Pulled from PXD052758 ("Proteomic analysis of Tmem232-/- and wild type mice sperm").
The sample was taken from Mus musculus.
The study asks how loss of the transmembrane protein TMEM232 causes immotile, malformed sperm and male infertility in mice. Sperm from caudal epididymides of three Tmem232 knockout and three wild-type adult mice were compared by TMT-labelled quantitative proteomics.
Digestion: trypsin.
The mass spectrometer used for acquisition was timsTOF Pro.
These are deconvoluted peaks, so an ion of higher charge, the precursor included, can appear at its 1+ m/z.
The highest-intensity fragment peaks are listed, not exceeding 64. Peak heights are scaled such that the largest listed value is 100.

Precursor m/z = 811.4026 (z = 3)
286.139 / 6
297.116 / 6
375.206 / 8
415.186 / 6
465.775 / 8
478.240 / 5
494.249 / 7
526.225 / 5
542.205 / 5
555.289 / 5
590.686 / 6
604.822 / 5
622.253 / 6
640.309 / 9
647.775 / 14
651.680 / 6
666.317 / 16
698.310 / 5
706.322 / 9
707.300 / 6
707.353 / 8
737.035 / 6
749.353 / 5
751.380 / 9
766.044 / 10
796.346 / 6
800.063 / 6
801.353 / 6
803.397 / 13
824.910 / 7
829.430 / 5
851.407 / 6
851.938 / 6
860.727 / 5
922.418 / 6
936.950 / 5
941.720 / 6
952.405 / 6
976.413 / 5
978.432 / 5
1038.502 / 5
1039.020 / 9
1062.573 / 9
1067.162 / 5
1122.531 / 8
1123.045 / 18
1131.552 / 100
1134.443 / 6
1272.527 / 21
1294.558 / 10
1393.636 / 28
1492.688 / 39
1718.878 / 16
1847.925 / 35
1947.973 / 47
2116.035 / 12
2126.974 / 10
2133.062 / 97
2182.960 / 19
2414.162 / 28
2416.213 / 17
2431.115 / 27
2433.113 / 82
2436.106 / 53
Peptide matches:
1) AVEGQTQLLVVDKETDEELC(+57.02)R - 0.99
Elemental formula: C101H170N28O39S
Calculated monoisotopic mass: 2431.1901 Da
Cleavages seen: 11 of 20
Organism: Mus musculus
Observed mass: 2431.186 Da
Stretches of unproven order: A1-V2, T6-Q7, D12-K13, E14-D16, E17-R21
Peaks accounted for: 286.139 VEG internal, 526.225 y8++, 647.775 y10++, 706.322 y5, 803.397 y13++, 851.407 y14-NH3++, 1038.502 y17++, 1122.531 y19-H2O++, 1123.045 y19-NH3++, 1131.552 y19++, 1294.558 y10, 1393.636 y11, 1492.688 y12, 1718.878 y14, 1947.973 y16, 2116.035 y18-NH3, 2133.062 y18